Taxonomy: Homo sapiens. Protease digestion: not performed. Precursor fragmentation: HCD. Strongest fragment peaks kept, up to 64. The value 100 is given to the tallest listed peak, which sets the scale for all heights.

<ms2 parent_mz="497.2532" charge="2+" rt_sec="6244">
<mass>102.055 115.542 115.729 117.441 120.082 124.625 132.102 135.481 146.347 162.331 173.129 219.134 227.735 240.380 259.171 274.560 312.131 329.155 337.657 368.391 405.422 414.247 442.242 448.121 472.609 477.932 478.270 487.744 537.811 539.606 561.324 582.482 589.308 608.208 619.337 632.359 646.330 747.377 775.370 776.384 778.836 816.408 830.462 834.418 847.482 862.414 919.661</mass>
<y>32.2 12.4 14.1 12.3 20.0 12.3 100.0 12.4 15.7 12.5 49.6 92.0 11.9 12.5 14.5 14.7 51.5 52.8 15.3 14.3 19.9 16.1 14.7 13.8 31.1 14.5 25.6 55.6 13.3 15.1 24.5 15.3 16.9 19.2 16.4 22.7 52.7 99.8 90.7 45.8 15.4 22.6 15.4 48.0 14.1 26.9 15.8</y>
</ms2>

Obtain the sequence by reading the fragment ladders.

The precursor has m/z 497.2532 and charge 2+, which gives a neutral mass of 992.492 Da.

b ladder (N-terminus first), start = proton (1.007):
b? 329.155: +328.148 = residues not identified by this step
b? 442.242: +113.087 = L/I
b? 589.308: +147.066 = F
b? 646.330: +57.022 = G
b? 775.370: +129.040 = E
b? 862.414: +87.044 = S
What is left from the last b ion to MH+ less water: 113.07 = L/I

Reading, N- to C-terminus: (328.148 Da)LFGESL (unresolved stretches are given as masses). Mass does not tell L from I, so L stands for either.

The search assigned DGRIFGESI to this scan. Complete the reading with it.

328.148 Da is DGR, whose residues add up to 328.150.
Calculated mass 992.493 Da; observed 992.492 Da.

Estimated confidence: 99%
Peak identities: 102.055 [imm E], 120.082 [imm F], 132.102 [y1], 219.134 [y2], 312.131 [b3-NH3], 329.155 [b3], 414.247 [a4], 442.242 [b4], 589.308 [b5], 646.330 [b6], 747.377 [a7], 775.370 [b7], 862.414 [b8]